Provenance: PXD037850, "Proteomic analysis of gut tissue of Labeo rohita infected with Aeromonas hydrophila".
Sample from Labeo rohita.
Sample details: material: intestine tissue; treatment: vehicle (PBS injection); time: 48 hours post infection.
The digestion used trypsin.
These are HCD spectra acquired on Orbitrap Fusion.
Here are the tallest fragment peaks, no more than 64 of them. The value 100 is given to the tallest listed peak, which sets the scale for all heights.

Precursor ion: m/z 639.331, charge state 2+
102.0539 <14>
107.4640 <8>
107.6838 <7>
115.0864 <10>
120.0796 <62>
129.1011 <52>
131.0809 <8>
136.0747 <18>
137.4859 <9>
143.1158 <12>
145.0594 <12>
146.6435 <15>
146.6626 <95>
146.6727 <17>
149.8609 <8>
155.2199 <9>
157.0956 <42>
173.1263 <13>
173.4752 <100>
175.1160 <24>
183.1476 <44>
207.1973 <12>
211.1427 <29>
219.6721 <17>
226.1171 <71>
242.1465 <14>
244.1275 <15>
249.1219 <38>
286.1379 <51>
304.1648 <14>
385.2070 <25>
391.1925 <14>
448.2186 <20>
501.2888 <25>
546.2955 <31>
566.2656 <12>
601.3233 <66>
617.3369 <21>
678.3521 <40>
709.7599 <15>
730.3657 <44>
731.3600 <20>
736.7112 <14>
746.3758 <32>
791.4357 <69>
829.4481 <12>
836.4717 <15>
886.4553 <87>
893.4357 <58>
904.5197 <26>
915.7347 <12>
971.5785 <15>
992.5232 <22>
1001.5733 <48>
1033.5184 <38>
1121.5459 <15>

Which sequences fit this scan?
(carb)-IEVFEAGTVGGR
ID confidence: 90%

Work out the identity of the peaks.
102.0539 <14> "immonium E"
107.4640 <8> "unknown"
107.6838 <7> "unknown"
115.0864 <10> "unknown"
120.0796 <62> "immonium F"
129.1011 <52> "a1+"
131.0809 <8> "unknown"
136.0747 <18> "unknown"
137.4859 <9> "unknown"
143.1158 <12> "unknown"
145.0594 <12> "unknown"
146.6435 <15> "unknown"
146.6626 <95> "unknown"
146.6727 <17> "unknown"
149.8609 <8> "unknown"
155.2199 <9> "unknown"
157.0956 <42> "b1+"
173.1263 <13> "unknown"
173.4752 <100> "unknown"
175.1160 <24> "y1+"
183.1476 <44> "unknown"
207.1973 <12> "unknown"
211.1427 <29> "unknown"
219.6721 <17> "unknown"
226.1171 <71> "unknown"
242.1465 <14> "unknown"
244.1275 <15> "unknown"
249.1219 <38> "unknown"
286.1379 <51> "b2+"
304.1648 <14> "unknown"
385.2070 <25> "b3+"
391.1925 <14> "unknown"
448.2186 <20> "unknown"
501.2888 <25> "unknown"
546.2955 <31> "y6+"
566.2656 <12> "unknown"
601.3233 <66> "unknown"
617.3369 <21> "y7+"
678.3521 <40> "unknown"
709.7599 <15> "unknown"
730.3657 <44> "unknown"
731.3600 <20> "unknown"
736.7112 <14> "unknown"
746.3758 <32> "y8+"
791.4357 <69> "unknown"
829.4481 <12> "unknown"
836.4717 <15> "unknown"
886.4553 <87> "unknown"
893.4357 <58> "y9+"
904.5197 <26> "unknown"
915.7347 <12> "unknown"
971.5785 <15> "unknown"
992.5232 <22> "y10+"
1001.5733 <48> "unknown"
1033.5184 <38> "unknown"
1121.5459 <15> "y11+"